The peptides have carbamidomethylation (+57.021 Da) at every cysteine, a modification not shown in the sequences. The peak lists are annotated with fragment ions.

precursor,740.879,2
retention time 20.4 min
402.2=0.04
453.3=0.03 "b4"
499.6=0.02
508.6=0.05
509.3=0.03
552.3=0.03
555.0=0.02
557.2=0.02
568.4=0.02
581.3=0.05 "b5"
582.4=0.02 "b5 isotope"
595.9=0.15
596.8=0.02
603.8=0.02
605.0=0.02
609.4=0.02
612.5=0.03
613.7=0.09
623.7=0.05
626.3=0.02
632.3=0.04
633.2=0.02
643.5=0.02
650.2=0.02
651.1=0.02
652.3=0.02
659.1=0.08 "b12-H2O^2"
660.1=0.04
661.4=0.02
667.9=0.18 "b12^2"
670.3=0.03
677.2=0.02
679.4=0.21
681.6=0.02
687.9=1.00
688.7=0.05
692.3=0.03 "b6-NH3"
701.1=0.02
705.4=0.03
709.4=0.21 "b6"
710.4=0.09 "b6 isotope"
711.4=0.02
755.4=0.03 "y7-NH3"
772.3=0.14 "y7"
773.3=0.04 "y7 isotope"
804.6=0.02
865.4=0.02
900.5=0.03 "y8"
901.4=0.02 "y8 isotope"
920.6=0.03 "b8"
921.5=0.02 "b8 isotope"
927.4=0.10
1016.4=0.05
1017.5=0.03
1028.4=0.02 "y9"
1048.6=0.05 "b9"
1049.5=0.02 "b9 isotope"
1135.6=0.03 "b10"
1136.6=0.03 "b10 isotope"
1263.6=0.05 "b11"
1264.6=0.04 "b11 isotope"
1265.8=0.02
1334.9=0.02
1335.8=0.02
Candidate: KPQVQQPNQSQAQ
Assignment confidence: confident, 99%
Elemental formula: C61H101N21O22; Calculated mass: 1479.7430 Da; Bonds covered: 8 of 12; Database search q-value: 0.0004; Protein: PDxFFG protein (mhp165, Q601N7); Position in protein: 408-420; Species: Mesomycoplasma hyopneumoniae; Residues whose order the peaks leave open: K1-V4, P7-N8

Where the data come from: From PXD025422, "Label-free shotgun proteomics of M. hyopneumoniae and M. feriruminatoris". Organisms in this study: Mesomycoplasma hyopneumoniae 232 and Mycoplasma feriruminatoris. Experimental condition: strain: 232; material: cells; medium: Hayflick medium without glucose with 0.5% sodium pyruvate; time: 48 h growth. Peptides were produced with trypsin as the protease. The peptide ions were fragmented by CID; the mass spectrometer was LTQ Orbitrap Velos. Low-resolution MS/MS; allow 0.5 m/z on fragment masses.